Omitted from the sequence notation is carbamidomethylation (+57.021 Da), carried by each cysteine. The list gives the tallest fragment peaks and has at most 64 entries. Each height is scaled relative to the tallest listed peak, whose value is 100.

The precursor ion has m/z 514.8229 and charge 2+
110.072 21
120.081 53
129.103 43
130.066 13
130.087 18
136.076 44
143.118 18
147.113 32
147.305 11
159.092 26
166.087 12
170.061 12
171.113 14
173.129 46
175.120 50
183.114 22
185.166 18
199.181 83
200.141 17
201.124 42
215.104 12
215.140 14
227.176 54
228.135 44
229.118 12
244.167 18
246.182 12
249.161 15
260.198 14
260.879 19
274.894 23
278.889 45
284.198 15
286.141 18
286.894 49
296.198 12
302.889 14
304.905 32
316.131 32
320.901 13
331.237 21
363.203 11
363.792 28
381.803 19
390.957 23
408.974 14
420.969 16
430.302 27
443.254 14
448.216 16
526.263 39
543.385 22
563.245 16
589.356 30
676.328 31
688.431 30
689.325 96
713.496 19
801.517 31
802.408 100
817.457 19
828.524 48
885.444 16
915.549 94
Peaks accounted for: 147.113 [y1] | 260.198 [y2] | 331.237 [y3] | 430.302 [y4] | 543.385 [y5] | 713.496 [y7] | 828.524 [y8] | 915.549 [y9] | 201.124 [b2] | 129.103 [y1-H2O] | 130.087 [y1-NH3] | 183.114 [b2-H2O] | 173.129 [a2] | 284.198 [internal GLI] | 286.141 [internal DGL]
Potential peptides: {"LSDGLIVALK": "99%"}
PTMs: none
Chemical formula: C47H85N11O14
Precursor mass error: +3.4 ppm
Bond coverage: 8 of 9
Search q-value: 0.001
Protein: Cyclin-dependent kinase F-1 (CDKF-1, O80345)
Protein positions: 41-50
Species: Arabidopsis thaliana
Precursor neutral mass: 1027.631 Da

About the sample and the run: Protease used: trypsin. MS/MS on Orbitrap Fusion Lumos, fragmentation by HCD.